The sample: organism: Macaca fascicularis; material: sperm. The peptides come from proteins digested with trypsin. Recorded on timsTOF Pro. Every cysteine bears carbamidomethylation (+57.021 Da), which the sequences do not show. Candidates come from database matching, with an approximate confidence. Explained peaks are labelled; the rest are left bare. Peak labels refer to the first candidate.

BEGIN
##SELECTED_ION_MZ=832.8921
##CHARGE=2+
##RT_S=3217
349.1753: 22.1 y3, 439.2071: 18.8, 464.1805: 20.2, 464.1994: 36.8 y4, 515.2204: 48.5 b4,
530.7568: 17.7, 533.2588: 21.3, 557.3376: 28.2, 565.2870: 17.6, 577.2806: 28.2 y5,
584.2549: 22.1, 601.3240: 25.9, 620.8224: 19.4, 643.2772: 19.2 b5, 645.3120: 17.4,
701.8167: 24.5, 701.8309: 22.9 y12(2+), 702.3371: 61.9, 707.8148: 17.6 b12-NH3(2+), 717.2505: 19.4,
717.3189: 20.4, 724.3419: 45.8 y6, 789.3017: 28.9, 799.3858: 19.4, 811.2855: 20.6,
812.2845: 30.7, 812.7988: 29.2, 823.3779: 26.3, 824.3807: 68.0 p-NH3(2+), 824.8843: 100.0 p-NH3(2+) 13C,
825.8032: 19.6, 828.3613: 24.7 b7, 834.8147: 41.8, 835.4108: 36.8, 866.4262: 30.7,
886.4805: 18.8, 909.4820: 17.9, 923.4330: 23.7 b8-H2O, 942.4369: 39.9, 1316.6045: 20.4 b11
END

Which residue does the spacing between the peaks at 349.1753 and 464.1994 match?
Delta = 115.0241; match: aspartate (D) (residue mass 115.0269).

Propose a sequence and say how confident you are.
1. YVDHQGQLFLDDSK: very strong

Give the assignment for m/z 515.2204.
The peak at m/z 515.2204 is the ion b4, which here means the first 4 residues (YVDH), charge 1+.

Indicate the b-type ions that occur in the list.
b4, b5, b7 and b11.

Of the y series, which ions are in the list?
y3, y4, y5, y6 and y12.